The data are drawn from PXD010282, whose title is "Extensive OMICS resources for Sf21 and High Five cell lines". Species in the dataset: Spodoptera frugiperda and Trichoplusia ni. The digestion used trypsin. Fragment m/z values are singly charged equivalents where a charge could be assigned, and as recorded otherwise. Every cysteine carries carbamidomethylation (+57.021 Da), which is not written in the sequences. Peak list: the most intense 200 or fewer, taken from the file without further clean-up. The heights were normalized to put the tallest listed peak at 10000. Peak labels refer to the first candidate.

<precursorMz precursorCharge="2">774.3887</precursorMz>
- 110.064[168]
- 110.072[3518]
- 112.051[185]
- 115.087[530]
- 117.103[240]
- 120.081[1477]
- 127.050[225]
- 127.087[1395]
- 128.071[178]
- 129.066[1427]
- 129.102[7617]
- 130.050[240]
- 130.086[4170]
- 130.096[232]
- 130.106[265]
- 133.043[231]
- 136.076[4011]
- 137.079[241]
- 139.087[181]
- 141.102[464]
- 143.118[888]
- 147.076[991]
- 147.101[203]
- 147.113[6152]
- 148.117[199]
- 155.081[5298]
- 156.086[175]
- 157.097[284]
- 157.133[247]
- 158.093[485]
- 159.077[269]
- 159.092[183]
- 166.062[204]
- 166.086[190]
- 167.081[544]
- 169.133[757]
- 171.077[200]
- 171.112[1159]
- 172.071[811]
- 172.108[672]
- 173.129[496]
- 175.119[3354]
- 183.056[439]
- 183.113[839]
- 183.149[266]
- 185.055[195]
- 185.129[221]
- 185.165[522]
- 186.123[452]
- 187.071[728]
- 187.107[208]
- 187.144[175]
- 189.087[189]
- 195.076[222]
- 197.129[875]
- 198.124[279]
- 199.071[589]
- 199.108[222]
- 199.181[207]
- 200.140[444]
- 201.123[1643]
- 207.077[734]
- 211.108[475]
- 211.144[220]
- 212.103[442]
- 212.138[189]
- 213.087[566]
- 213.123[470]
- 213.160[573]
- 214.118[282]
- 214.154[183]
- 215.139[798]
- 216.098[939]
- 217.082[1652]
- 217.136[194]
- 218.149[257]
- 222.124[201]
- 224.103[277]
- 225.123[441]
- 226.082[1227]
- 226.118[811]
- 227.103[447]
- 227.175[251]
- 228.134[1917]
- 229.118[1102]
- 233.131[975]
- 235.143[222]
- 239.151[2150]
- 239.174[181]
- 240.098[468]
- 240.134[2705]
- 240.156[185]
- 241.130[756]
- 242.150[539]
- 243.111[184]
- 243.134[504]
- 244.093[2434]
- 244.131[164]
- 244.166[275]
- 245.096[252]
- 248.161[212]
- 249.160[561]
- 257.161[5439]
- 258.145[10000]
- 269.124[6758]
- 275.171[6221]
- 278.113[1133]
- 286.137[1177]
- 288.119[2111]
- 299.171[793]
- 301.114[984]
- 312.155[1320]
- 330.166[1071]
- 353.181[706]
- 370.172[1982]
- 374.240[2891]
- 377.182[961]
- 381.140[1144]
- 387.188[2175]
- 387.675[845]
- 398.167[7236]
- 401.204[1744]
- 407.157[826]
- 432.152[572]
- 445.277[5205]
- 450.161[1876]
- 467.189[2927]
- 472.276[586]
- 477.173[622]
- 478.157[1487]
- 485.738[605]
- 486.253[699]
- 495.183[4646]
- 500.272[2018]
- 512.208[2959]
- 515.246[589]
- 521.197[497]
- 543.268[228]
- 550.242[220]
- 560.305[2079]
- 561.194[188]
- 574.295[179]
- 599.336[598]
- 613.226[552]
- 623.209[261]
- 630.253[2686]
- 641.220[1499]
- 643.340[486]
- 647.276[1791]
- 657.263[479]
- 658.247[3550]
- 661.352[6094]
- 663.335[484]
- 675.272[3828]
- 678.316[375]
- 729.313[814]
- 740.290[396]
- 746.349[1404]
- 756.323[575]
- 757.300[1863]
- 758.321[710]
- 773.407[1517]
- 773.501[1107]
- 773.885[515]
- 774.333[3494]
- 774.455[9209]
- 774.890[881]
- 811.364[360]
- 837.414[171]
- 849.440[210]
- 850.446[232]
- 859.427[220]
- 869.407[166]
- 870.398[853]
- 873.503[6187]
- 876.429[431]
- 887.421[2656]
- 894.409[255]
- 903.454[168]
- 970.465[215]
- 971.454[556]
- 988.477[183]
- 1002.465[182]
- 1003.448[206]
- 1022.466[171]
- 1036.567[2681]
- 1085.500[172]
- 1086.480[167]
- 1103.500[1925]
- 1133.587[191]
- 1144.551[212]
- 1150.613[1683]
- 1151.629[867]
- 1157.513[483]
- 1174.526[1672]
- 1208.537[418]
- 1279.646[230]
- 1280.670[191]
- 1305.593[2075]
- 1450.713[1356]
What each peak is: 147.113 y1; 275.171 y2; 374.240 y3; 445.277 y4; 560.305 y5; 661.352 y6; 873.503 y8; 1036.567 y9; 1150.613 y10; 1279.646 y11; 1450.713 y13; 155.081 b2; 269.124 b3; 398.167 b4; 512.208 b5; 675.272 b6; 887.421 b8; 988.477 b9; 1103.500 b10; 129.102 y1-H2O; 130.086 y1-NH3; 257.161 y2-H2O; 258.145 y2-NH3; 643.340 y6-H2O; 1133.587 y10-NH3; 381.140 b4-NH3; 495.183 b5-NH3; 657.263 b6-H2O; 658.247 b6-NH3; 756.323 b7-H2O; 869.407 b8-H2O; 870.398 b8-NH3; 970.465 b9-H2O; 971.454 b9-NH3; 1086.480 b10-NH3; 1157.513 b11-NH3; 127.087 a2; 241.130 a3; 370.172 a4; 647.276 a6; 859.427 a8; 143.118 internal AV-CO; 159.077 internal DA-CO; 171.112 internal AV; 172.071 internal GN; 185.165 internal VI-CO; 187.071 internal DA; 187.144 internal IT-CO; 189.087 internal TD-CO; 197.129 internal IT-H2O; 199.071 internal TD-H2O; 200.140 internal VQ-CO; 213.160 internal VI; 215.139 internal IT; 216.098 internal NE-CO; 217.082 internal TD; 226.082 internal NE-H2O; 228.134 internal VQ; 244.093 internal NE; 278.113 internal NY; 286.137 internal DAV; 288.119 internal TDA; 299.171 internal AVQ; 301.114 internal GNE; 312.155 internal ITD-H2O; 330.166 internal ITD; 377.182 internal NYV; 387.188 internal TDAV; 401.204 internal ITDA; 407.157 internal ENY; 521.197 internal NENY; 136.076 Y immonium; 137.079 Y immonium iso1; 148.117 y1 iso1; 156.086 b2 iso1; 245.096 internal NE iso1
Interpretation: PGNENYVITDAVQK
Confidence: confident
Also possible: none found
Mods: none
Monoisotopic mass: 1546.7627 Da
Precursor mass error: +0.1 ppm
Share of listed intensity explained: 63%
Backbone bonds with an ion: 12 of 13
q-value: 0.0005
Precursor neutral mass: 1546.763 Da